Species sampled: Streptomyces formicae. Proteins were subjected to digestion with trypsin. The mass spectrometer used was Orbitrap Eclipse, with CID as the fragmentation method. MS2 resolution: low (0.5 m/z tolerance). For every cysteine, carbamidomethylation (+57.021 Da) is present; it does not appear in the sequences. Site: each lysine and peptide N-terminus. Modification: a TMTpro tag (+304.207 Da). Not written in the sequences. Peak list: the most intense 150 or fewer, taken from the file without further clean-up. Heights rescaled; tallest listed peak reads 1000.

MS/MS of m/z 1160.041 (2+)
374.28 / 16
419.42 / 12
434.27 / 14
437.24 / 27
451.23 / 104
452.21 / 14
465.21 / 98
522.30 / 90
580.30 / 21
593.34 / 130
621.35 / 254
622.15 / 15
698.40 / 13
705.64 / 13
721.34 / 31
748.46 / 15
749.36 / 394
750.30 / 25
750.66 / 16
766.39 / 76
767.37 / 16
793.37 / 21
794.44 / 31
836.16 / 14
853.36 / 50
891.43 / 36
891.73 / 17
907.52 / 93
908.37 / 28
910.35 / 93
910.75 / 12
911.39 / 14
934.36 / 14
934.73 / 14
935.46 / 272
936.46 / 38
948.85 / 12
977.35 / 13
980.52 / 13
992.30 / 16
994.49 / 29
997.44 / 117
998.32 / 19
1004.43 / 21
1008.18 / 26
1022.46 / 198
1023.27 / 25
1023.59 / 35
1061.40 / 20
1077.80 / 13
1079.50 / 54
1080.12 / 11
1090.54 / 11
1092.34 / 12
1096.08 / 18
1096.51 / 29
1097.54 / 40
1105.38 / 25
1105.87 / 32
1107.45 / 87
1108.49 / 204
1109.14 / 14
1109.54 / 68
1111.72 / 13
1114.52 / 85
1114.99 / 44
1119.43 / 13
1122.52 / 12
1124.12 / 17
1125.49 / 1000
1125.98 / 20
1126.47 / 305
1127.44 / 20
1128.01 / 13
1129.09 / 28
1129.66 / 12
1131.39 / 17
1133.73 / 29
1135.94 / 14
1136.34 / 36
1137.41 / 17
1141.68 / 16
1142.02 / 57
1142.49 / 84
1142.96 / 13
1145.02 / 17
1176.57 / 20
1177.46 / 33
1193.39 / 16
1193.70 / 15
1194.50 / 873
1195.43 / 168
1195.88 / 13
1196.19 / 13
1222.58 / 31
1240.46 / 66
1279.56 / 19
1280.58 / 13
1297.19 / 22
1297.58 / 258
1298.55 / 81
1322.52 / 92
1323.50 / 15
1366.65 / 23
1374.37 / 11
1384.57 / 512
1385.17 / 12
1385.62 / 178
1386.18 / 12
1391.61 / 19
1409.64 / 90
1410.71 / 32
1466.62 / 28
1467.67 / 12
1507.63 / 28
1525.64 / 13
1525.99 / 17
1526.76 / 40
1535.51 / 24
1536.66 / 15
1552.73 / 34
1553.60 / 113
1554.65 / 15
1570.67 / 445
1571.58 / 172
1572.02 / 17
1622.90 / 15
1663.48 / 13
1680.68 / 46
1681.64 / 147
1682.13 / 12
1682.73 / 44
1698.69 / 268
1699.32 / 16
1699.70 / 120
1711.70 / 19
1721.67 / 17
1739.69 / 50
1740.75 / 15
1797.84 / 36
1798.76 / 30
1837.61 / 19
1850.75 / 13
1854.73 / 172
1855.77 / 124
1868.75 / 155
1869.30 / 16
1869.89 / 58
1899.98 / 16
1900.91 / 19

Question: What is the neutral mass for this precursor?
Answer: Take the m/z, subtract 1.00728, multiply what remains by 2, and you get 2318.067 Da.

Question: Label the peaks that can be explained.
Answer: [(1125.49, "y9"), (1194.50, "b8"), (1384.57, "y12"), (1570.67, "y13"), (749.36, "b4"), (935.46, "b5"), (1698.69, "y14"), (1297.58, "y11"), (621.35, "b3"), (1108.49, "y9-NH3"), (1022.46, "b6"), (1571.58, "y13 M+1"), (1854.73, "y16"), (1195.43, "b8 M+1"), (1868.75, "b14"), (1681.64, "y14-NH3"), (593.34, "a3"), (1855.77, "y16 M+1"), (997.44, "y8"), (1553.60, "b12 or y13-NH3"), (451.23, "y3"), (465.21, "b1"), (907.52, "a5"), (910.35, "y7"), (1322.52, "b9"), (522.30, "b2"), (1409.64, "b10"), (1107.45, "y9-H2O"), (1298.55, "y11 M+1"), (766.39, "y5"), (1240.46, "y10"), (1079.50, "b7"), (853.36, "y6"), (1739.69, "b13"), (1680.68, "y14-H2O"), (936.46, "b5 M+1"), (1797.84, "y15"), (1552.73, "y13-H2O"), (1177.46, "b8-NH3"), (1410.71, "b10 M+1"), (1222.58, "y10-H2O"), (721.34, "a4"), (1798.76, "y15 M+1"), (994.49, "a6"), (1466.62, "b11"), (437.24, "a1"), (1023.27, "b6 M+1"), (750.30, "b4 M+1"), (1366.65, "y12-H2O"), (1004.43, "b6-H2O"), (580.30, "y4"), (1176.57, "b8-H2O"), (998.32, "y8 M+1"), (767.37, "y5 M+1"), (1323.50, "b9 M+1"), (1740.75, "b13 M+1"), (452.21, "y3 M+1"), (1467.67, "b11 M+1")]

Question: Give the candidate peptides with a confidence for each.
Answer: CGVQWSGDQSGSWEYIR (prob. 0.99)

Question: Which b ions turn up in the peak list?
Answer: b1, b2, b3, b4, b5, b6, b7, b8, b9, b10, b11, b13 and b14.

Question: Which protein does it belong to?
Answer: Maltodextrin glucosidase (KY5_1495c, A0A291Q4T6), residues 405 to 421 (other genes whose proteins hold it: 1).

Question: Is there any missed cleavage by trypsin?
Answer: None.

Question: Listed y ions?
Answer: y3, y4, y5, y6, y7, y8, y9, y10, y11, y12, y13, y14, y15 and y16.